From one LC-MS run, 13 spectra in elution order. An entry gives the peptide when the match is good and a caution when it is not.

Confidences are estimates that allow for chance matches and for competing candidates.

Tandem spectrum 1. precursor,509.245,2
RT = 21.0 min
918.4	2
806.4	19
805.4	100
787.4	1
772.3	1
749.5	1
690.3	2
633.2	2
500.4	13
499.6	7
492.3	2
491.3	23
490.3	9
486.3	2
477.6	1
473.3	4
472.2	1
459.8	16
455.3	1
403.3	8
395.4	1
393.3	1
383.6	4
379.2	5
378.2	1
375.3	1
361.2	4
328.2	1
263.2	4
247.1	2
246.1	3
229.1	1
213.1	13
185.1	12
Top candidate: VLN(+0.98)GEEEAR [near certain]
Assigned peaks:
| m/z | ion |
|---|---|
| 185.1 | a2 |
| 213.1 | b2 |
| 246.1 | y2 |
| 403.3 | y7++ |
| 459.8 | y8++ |
| 500.4 | prec-H2O++ |
| 633.2 | y5 |
| 690.3 | y6 |
| 805.4 | y7 |
| 806.4 | y7 isotope |

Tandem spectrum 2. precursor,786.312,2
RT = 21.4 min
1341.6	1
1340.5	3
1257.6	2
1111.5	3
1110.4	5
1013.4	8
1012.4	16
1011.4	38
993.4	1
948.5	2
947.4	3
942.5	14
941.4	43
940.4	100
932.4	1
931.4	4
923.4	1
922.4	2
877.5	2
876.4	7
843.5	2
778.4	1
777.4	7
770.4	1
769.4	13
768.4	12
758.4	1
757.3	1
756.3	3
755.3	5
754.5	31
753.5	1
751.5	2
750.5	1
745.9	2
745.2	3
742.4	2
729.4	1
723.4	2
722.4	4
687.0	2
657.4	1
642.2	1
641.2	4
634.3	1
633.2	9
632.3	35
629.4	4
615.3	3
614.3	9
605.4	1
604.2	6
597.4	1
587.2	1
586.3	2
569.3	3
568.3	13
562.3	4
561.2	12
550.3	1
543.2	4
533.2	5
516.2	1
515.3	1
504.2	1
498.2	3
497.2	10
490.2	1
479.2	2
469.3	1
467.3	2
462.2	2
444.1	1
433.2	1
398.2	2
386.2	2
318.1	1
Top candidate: AGADM(+15.99)VAPSDMM(+31.99)DGR [toss-up]; or AGADM(+15.99)VAPSDM(+31.99)MDGR [toss-up]
Assigned peaks for the leading candidate:
| m/z | ion |
|---|---|
| 462.2 | b5 |
| 497.2 | y9-H2O++ |
| 533.2 | a6 |
| 543.2 | b6-H2O |
| 561.2 | b6 |
| 562.3 | b6 isotope |
| 604.2 | a7 |
| 614.3 | b7-H2O |
| 615.3 | b7-H2O isotope |
| 629.4 | y11++ |
| 632.3 | b7 |
| 633.2 | b7 isotope |
| 641.2 | y5 |
| 642.2 | y5 isotope |
| 722.4 | y13++ |
| 777.4 | prec-H2O++ |
| 922.4 | y8-H2O |
| 923.4 | y8-H2O isotope |
| 931.4 | b10 |
| 932.4 | b10 isotope |
| 940.4 | y8 |
| 941.4 | y8 isotope |
| 1011.4 | y9 |
| 1012.4 | y9 isotope |
| 1110.4 | y10 |
| 1111.5 | y10 isotope |
| 1340.5 | b13 |
| 1341.6 | b13 isotope |

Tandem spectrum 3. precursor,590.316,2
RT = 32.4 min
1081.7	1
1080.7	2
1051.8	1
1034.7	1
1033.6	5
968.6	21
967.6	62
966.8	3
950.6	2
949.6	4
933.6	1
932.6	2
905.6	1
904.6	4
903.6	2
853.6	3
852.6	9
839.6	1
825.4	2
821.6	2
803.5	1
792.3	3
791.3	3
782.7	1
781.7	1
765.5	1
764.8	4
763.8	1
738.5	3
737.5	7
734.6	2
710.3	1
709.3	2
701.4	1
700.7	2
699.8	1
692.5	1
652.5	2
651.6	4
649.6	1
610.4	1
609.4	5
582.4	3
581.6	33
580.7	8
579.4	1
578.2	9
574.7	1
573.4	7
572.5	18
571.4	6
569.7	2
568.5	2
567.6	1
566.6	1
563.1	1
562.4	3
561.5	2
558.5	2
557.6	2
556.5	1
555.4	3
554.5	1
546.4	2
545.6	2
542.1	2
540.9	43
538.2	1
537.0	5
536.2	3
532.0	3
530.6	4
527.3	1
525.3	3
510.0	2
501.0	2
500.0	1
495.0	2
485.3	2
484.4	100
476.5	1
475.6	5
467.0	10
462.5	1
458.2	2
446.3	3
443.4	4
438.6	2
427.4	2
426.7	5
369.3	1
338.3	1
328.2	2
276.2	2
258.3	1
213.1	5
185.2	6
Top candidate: VLN(+0.98)DKYGIEK [near certain]
Assigned peaks:
| m/z | ion |
|---|---|
| 185.2 | a2 |
| 328.2 | b3 |
| 443.4 | b4 |
| 446.3 | y4 |
| 484.4 | y8++ |
| 540.9 | y9++ |
| 571.4 | b5 |
| 581.6 | prec-H2O++ |
| 609.4 | y5 |
| 610.4 | y5 isotope |
| 737.5 | y6 |
| 738.5 | y6 isotope |
| 852.6 | y7 |
| 853.6 | y7 isotope |
| 904.6 | b8 |
| 905.6 | b8 isotope |
| 949.6 | y8-H2O |
| 950.6 | y8-H2O isotope |
| 967.6 | y8 |
| 968.6 | y8 isotope |
| 1033.6 | b9 |
| 1034.7 | b9 isotope |
| 1080.7 | y9 |
| 1081.7 | y9 isotope |

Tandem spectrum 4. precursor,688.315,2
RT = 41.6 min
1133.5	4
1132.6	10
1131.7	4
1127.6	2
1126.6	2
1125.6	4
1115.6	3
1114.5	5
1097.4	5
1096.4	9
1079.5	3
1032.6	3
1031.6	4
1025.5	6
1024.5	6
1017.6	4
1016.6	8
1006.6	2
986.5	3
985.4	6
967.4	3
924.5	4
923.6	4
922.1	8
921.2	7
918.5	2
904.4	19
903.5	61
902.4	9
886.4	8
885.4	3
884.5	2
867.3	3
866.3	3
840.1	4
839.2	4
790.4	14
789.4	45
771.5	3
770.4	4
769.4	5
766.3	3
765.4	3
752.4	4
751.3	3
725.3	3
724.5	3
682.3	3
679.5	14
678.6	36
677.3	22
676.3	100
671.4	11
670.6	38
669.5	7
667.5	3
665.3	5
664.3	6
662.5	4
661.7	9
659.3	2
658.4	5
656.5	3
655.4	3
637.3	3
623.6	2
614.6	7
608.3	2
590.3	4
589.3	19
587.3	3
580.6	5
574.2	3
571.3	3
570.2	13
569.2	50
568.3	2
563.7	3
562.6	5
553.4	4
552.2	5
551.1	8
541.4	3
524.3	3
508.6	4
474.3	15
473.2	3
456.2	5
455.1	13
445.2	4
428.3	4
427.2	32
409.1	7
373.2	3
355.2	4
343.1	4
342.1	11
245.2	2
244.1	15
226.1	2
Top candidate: EN(+0.98)DINLSDTEPK [near certain]
Assigned peaks:
| m/z | ion |
|---|---|
| 244.1 | y2 |
| 342.1 | b3-H2O |
| 373.2 | y3 |
| 455.1 | b4-H2O |
| 473.2 | b4 |
| 474.3 | y4 |
| 569.2 | b5-H2O |
| 587.3 | b5 |
| 589.3 | y5 |
| 590.3 | y5 isotope |
| 658.4 | y6-H2O |
| 676.3 | y6 |
| 677.3 | y6 isotope |
| 682.3 | b6-H2O |
| 769.4 | b7-H2O |
| 789.4 | y7 |
| 790.4 | y7 isotope |
| 884.5 | b8-H2O |
| 886.4 | y8-NH3 |
| 902.4 | b8 |
| 903.5 | y8 |
| 904.4 | y8 isotope |
| 985.4 | b9-H2O |
| 1016.6 | y9 |
| 1017.6 | y9 isotope |
| 1132.6 | b10 |
| 1133.5 | b10 isotope |

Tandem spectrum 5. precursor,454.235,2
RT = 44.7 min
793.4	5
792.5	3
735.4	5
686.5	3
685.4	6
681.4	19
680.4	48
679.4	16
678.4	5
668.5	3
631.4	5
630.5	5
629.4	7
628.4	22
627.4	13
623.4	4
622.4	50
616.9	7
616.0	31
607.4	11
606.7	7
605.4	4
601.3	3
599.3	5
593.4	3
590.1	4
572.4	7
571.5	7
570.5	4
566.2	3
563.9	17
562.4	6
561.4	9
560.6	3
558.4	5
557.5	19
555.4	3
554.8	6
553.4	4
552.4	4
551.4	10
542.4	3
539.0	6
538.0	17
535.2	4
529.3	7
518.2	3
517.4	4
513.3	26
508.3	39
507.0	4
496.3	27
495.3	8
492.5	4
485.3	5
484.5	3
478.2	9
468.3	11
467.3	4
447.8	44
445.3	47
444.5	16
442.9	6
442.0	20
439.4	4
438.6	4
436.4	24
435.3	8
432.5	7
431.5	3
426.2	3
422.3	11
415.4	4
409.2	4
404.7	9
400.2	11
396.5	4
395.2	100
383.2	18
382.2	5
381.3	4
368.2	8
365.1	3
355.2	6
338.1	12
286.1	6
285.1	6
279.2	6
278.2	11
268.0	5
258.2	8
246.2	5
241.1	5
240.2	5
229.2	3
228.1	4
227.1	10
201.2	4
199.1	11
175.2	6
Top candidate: N(+0.98)GLNIGYR [near certain]
Assigned peaks:
| m/z | ion |
|---|---|
| 175.2 | y1 |
| 258.2 | a3 |
| 338.1 | y2 |
| 368.2 | y6++ |
| 382.2 | b4-H2O |
| 383.2 | b4-NH3 |
| 395.2 | y3 |
| 400.2 | b4 |
| 445.3 | prec-H2O++ |
| 495.3 | b5-H2O |
| 496.3 | b5-NH3 |
| 508.3 | y4 |
| 513.3 | b5 |
| 622.4 | y5 |
| 623.4 | y5 isotope |
| 735.4 | y6 |
| 792.5 | y7 |

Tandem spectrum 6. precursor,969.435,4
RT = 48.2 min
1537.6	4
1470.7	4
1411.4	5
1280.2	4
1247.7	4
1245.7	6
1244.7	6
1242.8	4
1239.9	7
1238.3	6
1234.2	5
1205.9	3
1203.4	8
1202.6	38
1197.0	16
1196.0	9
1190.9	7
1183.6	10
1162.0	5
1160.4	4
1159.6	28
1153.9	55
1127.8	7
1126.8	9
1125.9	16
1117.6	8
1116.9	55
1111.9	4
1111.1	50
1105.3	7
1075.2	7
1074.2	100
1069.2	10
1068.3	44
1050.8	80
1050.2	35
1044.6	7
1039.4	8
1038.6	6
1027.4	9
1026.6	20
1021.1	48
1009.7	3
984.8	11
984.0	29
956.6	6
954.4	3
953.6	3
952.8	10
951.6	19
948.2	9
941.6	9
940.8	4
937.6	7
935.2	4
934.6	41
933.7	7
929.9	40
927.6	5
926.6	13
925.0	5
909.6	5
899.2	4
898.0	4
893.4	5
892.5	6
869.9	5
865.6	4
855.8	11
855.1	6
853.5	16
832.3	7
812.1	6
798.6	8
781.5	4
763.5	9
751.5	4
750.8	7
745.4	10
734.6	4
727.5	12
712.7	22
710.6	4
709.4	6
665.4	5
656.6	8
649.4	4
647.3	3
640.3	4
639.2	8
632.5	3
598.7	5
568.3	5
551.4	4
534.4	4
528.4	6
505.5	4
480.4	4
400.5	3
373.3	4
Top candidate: AAQEQQAAQGAEQAQDN(+0.98)GPKDDNVVDADFKEVDEDK [likely]; or AAQEQQAAQGAEQAQDNGPKDDN(+0.98)VVDADFKEVDEDK [long shot]; or AAQEQQAAQGAEQAQDNGPKDDNVVDADFKEVDEDK isolated at M+1 [long shot]
Assigned peaks for the leading candidate:
| m/z | ion |
|---|---|
| 528.4 | b5 |
| 639.2 | b6-NH3 |
| 640.3 | b6-NH3 isotope |
| 712.7 | y19+++ |
| 727.5 | b7 |
| 798.6 | b8 |
| 926.6 | b9 |
| 927.6 | b9 isotope |
| 948.2 | b19++ |
| 984.0 | y27+++ |
| 1026.6 | y28+++ or a11 |
| 1050.2 | y29+++ |
| 1068.3 | y19++ |
| 1074.2 | y30+++ |
| 1116.9 | y31+++ |
| 1125.9 | y20++ |
| 1159.6 | y32+++ |
| 1183.6 | b12 |
| 1202.6 | y33+++ |

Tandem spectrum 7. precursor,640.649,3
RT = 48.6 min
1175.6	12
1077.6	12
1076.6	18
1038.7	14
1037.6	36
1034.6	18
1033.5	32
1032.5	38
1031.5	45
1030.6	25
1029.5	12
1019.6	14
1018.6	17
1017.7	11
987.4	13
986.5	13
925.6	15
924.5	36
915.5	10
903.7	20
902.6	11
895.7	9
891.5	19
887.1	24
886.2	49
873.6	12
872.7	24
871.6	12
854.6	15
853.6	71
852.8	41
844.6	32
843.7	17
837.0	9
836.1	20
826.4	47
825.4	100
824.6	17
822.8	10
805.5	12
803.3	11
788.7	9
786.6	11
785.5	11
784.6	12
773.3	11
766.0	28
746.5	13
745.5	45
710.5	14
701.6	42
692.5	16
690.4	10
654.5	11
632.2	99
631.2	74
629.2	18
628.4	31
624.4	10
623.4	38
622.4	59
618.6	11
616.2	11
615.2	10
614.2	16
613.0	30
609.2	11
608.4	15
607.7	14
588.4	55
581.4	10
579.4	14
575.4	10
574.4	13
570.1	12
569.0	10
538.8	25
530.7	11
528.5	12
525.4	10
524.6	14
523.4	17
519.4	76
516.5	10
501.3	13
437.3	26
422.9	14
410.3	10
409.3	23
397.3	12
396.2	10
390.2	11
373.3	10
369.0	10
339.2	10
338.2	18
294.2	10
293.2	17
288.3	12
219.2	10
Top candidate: ATEKMEN(+0.98)GDVVLLENTR [very likely]
Assigned peaks:
| m/z | ion |
|---|---|
| 373.3 | y3-NH3 or y6++ |
| 390.2 | y3 |
| 422.9 | b8-H2O++ or y7++ |
| 501.3 | y4-H2O |
| 519.4 | y4 |
| 538.8 | b10++ |
| 588.4 | b11++ |
| 616.2 | y11++ |
| 632.2 | y5 |
| 690.4 | b6 |
| 701.6 | b13++ |
| 745.5 | y6 |
| 746.5 | y6 isotope |
| 766.0 | b14++ |
| 805.5 | b7 |
| 844.6 | y7 |
| 1076.6 | b10 |
| 1077.6 | b10 isotope |
| 1175.6 | b11 |

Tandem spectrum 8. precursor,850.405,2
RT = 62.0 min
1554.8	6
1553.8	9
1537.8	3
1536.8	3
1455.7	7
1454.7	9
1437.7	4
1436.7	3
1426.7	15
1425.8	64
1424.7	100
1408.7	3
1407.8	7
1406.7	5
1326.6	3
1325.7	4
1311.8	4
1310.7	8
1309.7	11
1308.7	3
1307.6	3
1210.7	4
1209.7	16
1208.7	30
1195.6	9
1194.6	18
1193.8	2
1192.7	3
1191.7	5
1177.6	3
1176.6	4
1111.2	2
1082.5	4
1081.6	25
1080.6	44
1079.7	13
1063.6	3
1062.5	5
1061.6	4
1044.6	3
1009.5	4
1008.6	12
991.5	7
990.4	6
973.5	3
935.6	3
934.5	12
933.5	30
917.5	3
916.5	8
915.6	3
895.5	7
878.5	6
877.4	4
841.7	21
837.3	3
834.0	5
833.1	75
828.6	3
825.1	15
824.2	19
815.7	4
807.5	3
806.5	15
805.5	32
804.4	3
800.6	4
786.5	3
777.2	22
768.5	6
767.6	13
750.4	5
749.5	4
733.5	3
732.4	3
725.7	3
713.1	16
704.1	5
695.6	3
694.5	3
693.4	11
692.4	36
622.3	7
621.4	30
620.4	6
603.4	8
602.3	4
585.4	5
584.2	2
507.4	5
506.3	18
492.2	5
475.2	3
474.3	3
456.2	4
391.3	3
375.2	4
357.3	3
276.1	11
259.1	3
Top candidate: FQN(+0.98)TQFQLADMEVK [near certain]
Assigned peaks:
| m/z | ion |
|---|---|
| 259.1 | b2-NH3 |
| 276.1 | b2 |
| 357.3 | y3-H2O |
| 375.2 | y3 |
| 391.3 | b3 |
| 474.3 | b4-H2O |
| 492.2 | b4 |
| 506.3 | y4 |
| 507.4 | y4 isotope |
| 602.3 | b5-H2O |
| 603.4 | y5-H2O or b5-NH3 |
| 620.4 | b5 |
| 621.4 | y5 |
| 622.3 | y5 isotope |
| 692.4 | y6 |
| 693.4 | y6 isotope |
| 713.1 | y12++ |
| 749.5 | b6-H2O |
| 750.4 | b6-NH3 |
| 777.2 | y13++ |
| 805.5 | y7 |
| 806.5 | y7 isotope |
| 841.7 | prec-H2O++ |
| 877.4 | b7-H2O |
| 878.5 | b7-NH3 |
| 895.5 | b7 |
| 915.6 | y8-H2O |
| 916.5 | y8-NH3 |
| 917.5 | y8-NH3 isotope |
| 933.5 | y8 |
| 934.5 | y8 isotope |
| 991.5 | b8-NH3 |
| 1008.6 | b8 |
| 1009.5 | b8 isotope |
| 1061.6 | b9-H2O |
| 1079.7 | b9 |
| 1080.6 | y9 |
| 1081.6 | y9 isotope |
| 1176.6 | b10-H2O |
| 1194.6 | b10 |
| 1195.6 | b10 isotope |
| 1208.7 | y10 |
| 1209.7 | y10 isotope |
| 1307.6 | b11-H2O |
| 1309.7 | y11 |
| 1310.7 | y11 isotope |
| 1325.7 | b11 |
| 1326.6 | b11 isotope |
| 1406.7 | y12-H2O |
| 1424.7 | y12 |
| 1425.8 | y12 isotope |
| 1436.7 | b12-H2O |
| 1437.7 | b12-NH3 |
| 1454.7 | b12 |
| 1455.7 | b12 isotope |
| 1536.8 | b13-NH3 |
| 1537.8 | b13-NH3 isotope |
| 1553.8 | b13 |
| 1554.8 | b13 isotope |

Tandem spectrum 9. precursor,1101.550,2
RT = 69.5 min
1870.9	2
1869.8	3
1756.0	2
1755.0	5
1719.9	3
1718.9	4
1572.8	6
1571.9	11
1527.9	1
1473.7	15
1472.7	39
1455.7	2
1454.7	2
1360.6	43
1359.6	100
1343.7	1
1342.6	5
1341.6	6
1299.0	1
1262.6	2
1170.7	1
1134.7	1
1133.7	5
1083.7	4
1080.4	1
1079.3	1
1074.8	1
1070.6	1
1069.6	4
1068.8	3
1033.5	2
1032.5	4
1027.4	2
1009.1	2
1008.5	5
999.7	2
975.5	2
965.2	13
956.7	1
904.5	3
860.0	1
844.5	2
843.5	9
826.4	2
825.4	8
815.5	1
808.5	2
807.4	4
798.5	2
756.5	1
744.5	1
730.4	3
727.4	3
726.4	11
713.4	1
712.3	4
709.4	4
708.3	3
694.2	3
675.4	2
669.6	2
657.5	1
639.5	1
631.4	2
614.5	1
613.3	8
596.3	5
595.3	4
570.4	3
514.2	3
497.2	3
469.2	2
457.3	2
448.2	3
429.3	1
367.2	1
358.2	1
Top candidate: VSSPLFVLPETGANDNLN(+0.98)GEK [very likely]
Assigned peaks:
| m/z | ion |
|---|---|
| 448.2 | y4 |
| 613.3 | b6-H2O |
| 614.5 | b6-H2O isotope |
| 712.3 | b7-H2O |
| 713.4 | b7-H2O isotope |
| 730.4 | b7 |
| 825.4 | b8-H2O |
| 826.4 | b8-H2O isotope |
| 843.5 | b8 |
| 844.5 | b8 isotope |
| 904.5 | y8 |
| 965.2 | y18++ |
| 975.5 | y9 |
| 999.7 | y19-H2O++ |
| 1008.5 | y19++ |
| 1032.5 | y10 |
| 1033.5 | y10 isotope |
| 1069.6 | b10 |
| 1070.6 | b10 isotope |
| 1133.7 | y11 |
| 1134.7 | y11 isotope |
| 1262.6 | y12 |
| 1341.6 | y13-H2O |
| 1359.6 | y13 |
| 1360.6 | y13 isotope |
| 1455.7 | y14-NH3 |
| 1472.7 | y14 |
| 1473.7 | y14 isotope |
| 1571.9 | y15 |
| 1572.8 | y15 isotope |
| 1718.9 | y16 |
| 1719.9 | y16 isotope |
| 1755.0 | b17 |
| 1756.0 | b17 isotope |
| 1869.8 | b18 |
| 1870.9 | b18 isotope |

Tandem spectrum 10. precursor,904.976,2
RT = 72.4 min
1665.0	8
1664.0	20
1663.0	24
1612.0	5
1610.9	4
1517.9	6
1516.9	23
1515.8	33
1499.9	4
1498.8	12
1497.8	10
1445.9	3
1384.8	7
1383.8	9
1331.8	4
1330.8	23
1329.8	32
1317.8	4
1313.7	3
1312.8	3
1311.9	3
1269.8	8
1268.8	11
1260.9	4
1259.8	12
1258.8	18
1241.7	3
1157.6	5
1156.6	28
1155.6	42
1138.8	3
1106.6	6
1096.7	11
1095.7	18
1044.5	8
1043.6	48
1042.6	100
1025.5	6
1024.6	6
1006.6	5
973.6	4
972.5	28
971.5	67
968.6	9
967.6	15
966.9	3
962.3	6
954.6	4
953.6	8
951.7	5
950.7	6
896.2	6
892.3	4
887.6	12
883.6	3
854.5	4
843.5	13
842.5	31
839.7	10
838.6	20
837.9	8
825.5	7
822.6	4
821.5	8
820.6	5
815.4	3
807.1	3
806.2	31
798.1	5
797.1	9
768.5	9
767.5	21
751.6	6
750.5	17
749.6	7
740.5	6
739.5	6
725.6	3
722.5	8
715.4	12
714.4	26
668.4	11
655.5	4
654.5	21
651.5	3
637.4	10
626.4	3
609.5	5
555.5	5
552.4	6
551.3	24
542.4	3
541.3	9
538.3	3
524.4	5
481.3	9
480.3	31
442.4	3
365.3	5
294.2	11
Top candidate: VVINDLLAEQYAN(+0.98)AFK [very likely]
Assigned peaks:
| m/z | ion |
|---|---|
| 294.2 | y2 |
| 365.3 | y3 |
| 480.3 | y4 |
| 481.3 | y4 isotope |
| 524.4 | b5-NH3 |
| 541.3 | b5 |
| 542.4 | b5 isotope |
| 551.3 | y5 |
| 552.4 | y5 isotope |
| 626.4 | a6 |
| 637.4 | b6-NH3 |
| 654.5 | b6 |
| 655.5 | b6 isotope |
| 714.4 | y6 |
| 715.4 | y6 isotope |
| 739.5 | a7 |
| 750.5 | b7-NH3 |
| 751.6 | b7-NH3 isotope |
| 767.5 | b7 |
| 768.5 | b7 isotope |
| 797.1 | y14-H2O++ |
| 806.2 | y14++ |
| 820.6 | b8-H2O |
| 821.5 | b8-NH3 |
| 822.6 | b8-NH3 isotope |
| 825.5 | y7-NH3 |
| 838.6 | b8 |
| 839.7 | b8 isotope |
| 842.5 | y7 |
| 843.5 | y7 isotope |
| 896.2 | prec-H2O++ |
| 950.7 | b9-NH3 |
| 967.6 | b9 |
| 968.6 | b9 isotope |
| 971.5 | y8 |
| 972.5 | y8 isotope |
| 1024.6 | y9-H2O |
| 1025.5 | y9-NH3 |
| 1042.6 | y9 |
| 1043.6 | y9 isotope |
| 1095.7 | b10 |
| 1096.7 | b10 isotope |
| 1155.6 | y10 |
| 1156.6 | y10 isotope |
| 1241.7 | b11-NH3 |
| 1258.8 | b11 |
| 1259.8 | b11 isotope |
| 1268.8 | y11 |
| 1269.8 | y11 isotope |
| 1311.9 | b12-H2O |
| 1312.8 | b12-NH3 |
| 1313.7 | b12-NH3 isotope |
| 1329.8 | b12 |
| 1330.8 | b12 isotope |
| 1383.8 | y12 |
| 1384.8 | y12 isotope |
| 1497.8 | y13 |
| 1498.8 | b14-NH3 |
| 1499.9 | b14-NH3 isotope |
| 1515.8 | b14 |
| 1516.9 | b14 isotope |
| 1610.9 | y14 |
| 1612.0 | y14 isotope |
| 1663.0 | b15 |
| 1664.0 | b15 isotope |

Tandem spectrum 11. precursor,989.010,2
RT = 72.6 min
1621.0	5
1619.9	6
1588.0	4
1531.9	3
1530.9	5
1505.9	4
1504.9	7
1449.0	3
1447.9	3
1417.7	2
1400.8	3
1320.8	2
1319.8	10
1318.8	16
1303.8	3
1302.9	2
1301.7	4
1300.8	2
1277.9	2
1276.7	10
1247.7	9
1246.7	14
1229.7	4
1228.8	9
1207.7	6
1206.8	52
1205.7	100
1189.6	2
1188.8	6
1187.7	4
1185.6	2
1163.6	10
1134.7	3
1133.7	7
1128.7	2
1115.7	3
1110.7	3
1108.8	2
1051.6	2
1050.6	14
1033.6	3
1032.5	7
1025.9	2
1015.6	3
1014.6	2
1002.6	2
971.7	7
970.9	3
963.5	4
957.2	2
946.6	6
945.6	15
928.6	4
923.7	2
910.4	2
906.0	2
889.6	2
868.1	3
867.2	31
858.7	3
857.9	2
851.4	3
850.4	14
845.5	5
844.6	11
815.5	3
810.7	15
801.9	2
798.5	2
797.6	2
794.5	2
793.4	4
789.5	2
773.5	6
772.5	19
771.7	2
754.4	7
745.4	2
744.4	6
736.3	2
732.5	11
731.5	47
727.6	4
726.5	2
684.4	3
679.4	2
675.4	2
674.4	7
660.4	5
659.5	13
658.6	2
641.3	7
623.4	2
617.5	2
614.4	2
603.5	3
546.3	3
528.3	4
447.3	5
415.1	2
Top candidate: MLLN(+0.98)GELPYTIGGGIGQSR [very likely]
Assigned peaks:
| m/z | ion |
|---|---|
| 447.3 | y4 |
| 603.5 | y12++ |
| 617.5 | y6 |
| 641.3 | b6-H2O |
| 659.5 | b6 |
| 660.4 | b6 isotope |
| 674.4 | y7 |
| 675.4 | y7 isotope |
| 731.5 | y8 |
| 732.5 | y8 isotope |
| 754.4 | b7-H2O |
| 772.5 | b7 |
| 773.5 | b7 isotope |
| 810.7 | y16++ |
| 844.6 | y9 |
| 845.5 | y9 isotope |
| 867.2 | y17++ |
| 928.6 | y10-NH3 |
| 945.6 | y10 |
| 946.6 | y10 isotope |
| 1015.6 | b9-NH3 |
| 1032.5 | b9 |
| 1033.6 | b9 isotope |
| 1115.7 | b10-H2O |
| 1133.7 | b10 |
| 1134.7 | b10 isotope |
| 1187.7 | y12-H2O |
| 1205.7 | y12 |
| 1206.8 | y12 isotope |
| 1228.8 | b11-H2O |
| 1246.7 | b11 |
| 1247.7 | b11 isotope |
| 1300.8 | y13-H2O |
| 1301.7 | y13-NH3 |
| 1302.9 | y13-NH3 isotope |
| 1303.8 | b12 |
| 1318.8 | y13 |
| 1319.8 | y13 isotope |
| 1400.8 | b14-NH3 |
| 1447.9 | y14 |
| 1449.0 | y14 isotope |
| 1504.9 | y15 |
| 1505.9 | y15 isotope |
| 1530.9 | b15 |
| 1531.9 | b15 isotope |
| 1588.0 | b16 |
| 1619.9 | y16 |
| 1621.0 | y16 isotope |

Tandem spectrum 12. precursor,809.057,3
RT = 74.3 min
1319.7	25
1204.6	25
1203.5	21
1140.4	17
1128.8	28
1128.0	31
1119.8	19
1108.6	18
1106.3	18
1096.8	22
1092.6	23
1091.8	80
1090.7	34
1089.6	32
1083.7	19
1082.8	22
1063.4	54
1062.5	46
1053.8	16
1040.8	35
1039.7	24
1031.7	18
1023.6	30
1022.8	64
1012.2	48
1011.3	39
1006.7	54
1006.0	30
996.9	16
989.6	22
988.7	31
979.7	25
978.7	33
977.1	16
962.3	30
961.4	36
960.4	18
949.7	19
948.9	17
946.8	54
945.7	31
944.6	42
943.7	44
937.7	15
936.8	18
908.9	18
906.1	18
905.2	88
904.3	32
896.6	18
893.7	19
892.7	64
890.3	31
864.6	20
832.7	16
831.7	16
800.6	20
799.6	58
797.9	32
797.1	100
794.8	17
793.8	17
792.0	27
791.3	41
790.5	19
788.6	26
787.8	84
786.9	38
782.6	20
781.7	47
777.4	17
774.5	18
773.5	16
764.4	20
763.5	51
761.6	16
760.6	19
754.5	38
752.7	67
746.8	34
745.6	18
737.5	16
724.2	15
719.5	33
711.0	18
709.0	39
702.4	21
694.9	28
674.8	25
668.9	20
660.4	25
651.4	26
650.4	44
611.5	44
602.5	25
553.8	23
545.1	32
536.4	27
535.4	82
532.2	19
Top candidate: GLMTTIHAYTN(+0.98)DQNTLDGPHPK [likely]
Assigned peaks:
| m/z | ion |
|---|---|
| 535.4 | y5 |
| 536.4 | y5 isotope |
| 611.5 | y11++ |
| 650.4 | y6 |
| 668.9 | y12++ |
| 709.0 | y19+++ |
| 719.5 | y13++ |
| 752.7 | y20+++ |
| 754.5 | b7 |
| 763.5 | y7 |
| 764.4 | y7 isotope |
| 781.7 | b14++ |
| 864.6 | y8 |
| 905.2 | y16++ |
| 961.4 | y17++ |
| 978.7 | y9 |
| 979.7 | y9 isotope |
| 988.7 | b9 |
| 989.6 | b9 isotope |
| 1012.2 | y18++ |
| 1062.5 | y19++ |
| 1089.6 | b10 |
| 1091.8 | b20++ |
| 1128.0 | y20++ |
| 1140.4 | b21++ |
| 1204.6 | b11 |
| 1319.7 | b12 |

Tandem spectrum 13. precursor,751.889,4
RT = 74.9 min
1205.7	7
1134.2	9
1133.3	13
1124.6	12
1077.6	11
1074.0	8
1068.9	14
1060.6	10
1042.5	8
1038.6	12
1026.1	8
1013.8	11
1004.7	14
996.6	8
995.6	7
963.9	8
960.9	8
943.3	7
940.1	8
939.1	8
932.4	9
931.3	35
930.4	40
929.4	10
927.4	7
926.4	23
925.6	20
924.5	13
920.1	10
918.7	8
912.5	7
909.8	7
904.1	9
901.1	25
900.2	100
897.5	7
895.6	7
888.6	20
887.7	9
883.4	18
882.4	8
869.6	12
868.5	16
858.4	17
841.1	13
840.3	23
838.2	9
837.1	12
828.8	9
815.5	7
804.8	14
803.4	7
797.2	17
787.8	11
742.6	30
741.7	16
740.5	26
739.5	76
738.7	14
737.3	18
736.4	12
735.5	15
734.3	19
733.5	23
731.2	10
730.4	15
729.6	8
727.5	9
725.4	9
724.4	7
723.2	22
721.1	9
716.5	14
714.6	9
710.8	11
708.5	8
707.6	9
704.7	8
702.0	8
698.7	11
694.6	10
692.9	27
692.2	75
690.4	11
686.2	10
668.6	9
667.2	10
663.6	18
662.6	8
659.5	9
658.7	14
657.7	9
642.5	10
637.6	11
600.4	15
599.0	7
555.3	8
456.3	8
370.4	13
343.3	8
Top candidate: DIEKETVDFKPNFDESLKEPSVLPAR isolated at M+1 [near certain]
Assigned peaks:
| m/z | ion |
|---|---|
| 343.3 | y3 |
| 456.3 | y4 |
| 555.3 | y5 |
| 599.0 | y11++ |
| 642.5 | y6 |
| 692.2 | y18+++ |
| 716.5 | b6 |
| 721.1 | y13++ |
| 739.5 | y7 |
| 740.5 | y7 isotope |
| 815.5 | b7 |
| 840.3 | b14++ or y22+++ |
| 868.5 | y8 |
| 895.6 | b15-H2O++ |
| 900.2 | y16++ |
| 912.5 | b8-H2O |
| 930.4 | b8 |
| 939.1 | b16-H2O++ |
| 995.6 | b17-H2O++ |
| 996.6 | y9 |
| 1004.7 | b17++ |
| 1068.9 | b18++ |
| 1077.6 | b9 |
| 1133.3 | b19++ |
| 1205.7 | b10 |

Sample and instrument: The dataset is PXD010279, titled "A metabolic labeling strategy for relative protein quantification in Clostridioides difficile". Material from Clostridioides difficile 630 was analysed. The sample: strain: 630Δerm; material: cells; extract: cytosolic protein fraction; medium: brain heart infusion (BHI) complex medium; time: late exponential phase; internal standard: 15N-labelled cells grown on 15N-CDCM. Digestion protease: trypsin. The fragmentation method was CID, and the measurements were made on LTQ Orbitrap Velos. The fragment scans are low resolution (about ±0.5 m/z).